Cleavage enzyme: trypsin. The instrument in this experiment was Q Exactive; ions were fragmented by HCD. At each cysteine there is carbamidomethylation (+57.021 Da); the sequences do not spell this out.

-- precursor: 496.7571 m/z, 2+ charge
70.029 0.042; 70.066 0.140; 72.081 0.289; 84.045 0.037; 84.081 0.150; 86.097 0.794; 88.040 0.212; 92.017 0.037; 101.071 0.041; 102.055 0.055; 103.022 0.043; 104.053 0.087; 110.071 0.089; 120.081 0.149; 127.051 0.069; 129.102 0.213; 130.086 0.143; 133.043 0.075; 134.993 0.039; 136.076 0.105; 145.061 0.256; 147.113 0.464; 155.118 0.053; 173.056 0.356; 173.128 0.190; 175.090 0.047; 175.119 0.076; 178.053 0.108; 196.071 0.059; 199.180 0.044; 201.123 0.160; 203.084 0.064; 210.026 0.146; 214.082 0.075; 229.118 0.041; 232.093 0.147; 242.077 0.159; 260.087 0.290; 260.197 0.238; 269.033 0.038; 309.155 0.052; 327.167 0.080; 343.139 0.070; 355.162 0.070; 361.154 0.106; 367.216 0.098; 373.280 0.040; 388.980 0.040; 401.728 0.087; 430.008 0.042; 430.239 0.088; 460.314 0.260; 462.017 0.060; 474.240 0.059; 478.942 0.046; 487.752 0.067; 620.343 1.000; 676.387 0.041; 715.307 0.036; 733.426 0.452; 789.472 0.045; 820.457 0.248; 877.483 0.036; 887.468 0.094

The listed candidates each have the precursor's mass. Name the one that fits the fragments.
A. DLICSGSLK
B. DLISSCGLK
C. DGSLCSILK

DGSLCSILK, choice C.

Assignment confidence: 99%
Peak identities:
147.113	y1 +K
260.197	y2 +L
373.280	y3 +I
460.314	y4 +S
620.343	y5 +C
733.426	y6 +L
367.216	y6^2
820.457	y7 +S
877.483	y8 +G
173.056	b2 +DG
260.087	b3 +S
129.102	y1-H2O
130.086	y1-NH3
401.728	y7-H2O^2
430.239	y8-H2O^2
242.077	b3-H2O
355.162	b4-H2O
715.307	b7-H2O
88.040	a1
145.061	a2
232.093	a3
487.752	parent-H2O^2
173.128	internal SL-CO
201.123	internal SL
361.154	internal SLC
474.240	internal LCSI
84.081	imm K-NH3
86.097	imm L/I
133.043	imm C(cam)